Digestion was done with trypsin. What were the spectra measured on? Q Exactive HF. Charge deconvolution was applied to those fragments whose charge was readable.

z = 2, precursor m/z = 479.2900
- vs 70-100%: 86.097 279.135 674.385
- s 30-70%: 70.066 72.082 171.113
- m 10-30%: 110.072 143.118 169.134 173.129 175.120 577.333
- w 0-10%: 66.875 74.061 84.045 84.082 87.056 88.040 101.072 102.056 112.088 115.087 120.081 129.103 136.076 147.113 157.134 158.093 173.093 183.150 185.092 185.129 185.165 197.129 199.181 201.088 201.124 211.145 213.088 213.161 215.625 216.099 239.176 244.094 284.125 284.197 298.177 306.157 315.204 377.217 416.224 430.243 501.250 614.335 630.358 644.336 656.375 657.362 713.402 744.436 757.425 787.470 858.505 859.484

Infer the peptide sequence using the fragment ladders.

In neutral form, the 2+ precursor at m/z 479.2900 has a mass of 956.565 Da.

Take water plus a proton (19.018) as the start and read the y series from the C-terminus:
y1 175.120: +156.102 = R
y3 377.217: +202.097 = a gap that may be A + M, or T + T (this step gives no order)
y5 577.333: +200.116 = a gap that may be L/I + S, or T + V (this step gives no order)
y6 674.385: +97.052 = P
y7 787.470: +113.085 = L/I
y8 858.505: +71.035 = A
What is left from the last y ion to MH+: 99.07 = V

Start at 1.007 (a proton) and follow the b series from the N-terminus:
b2 171.113: +170.106 = a gap that may be A + V, or G + L/I (this step gives no order)
b3 284.197: +113.084 = L/I

From these steps alone: VALP[gap 200.116][gap 202.097]R. Any L could be I.

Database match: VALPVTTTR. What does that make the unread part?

200.116 Da is VT, whose residues add up to 200.116.
202.097 Da is TT, whose residues add up to 202.095.
Calculated mass 956.565 Da; observed 956.565 Da.

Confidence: firm, 99%
Ion assignments: y6 at 674.385, immonium L/I at 86.097, immonium P at 70.066, b2 at 171.113, immonium V at 72.082, a2 at 143.118, internal PV-CO at 169.134, y5 at 577.333, y1 at 175.120, internal VT-CO at 173.129, y7 at 787.470, internal PV at 197.129, y6-H2O at 656.375, y6-NH3 at 657.362, internal VT at 201.124, y8 at 858.505, internal AL-CO at 157.134, b3 at 284.197, internal LP-CO at 183.150, internal LP at 211.145, y3 at 377.217, y1-NH3 at 158.093, immonium R-NH3 at 112.088, internal PVT at 298.177, immonium T at 74.061, internal AL at 185.129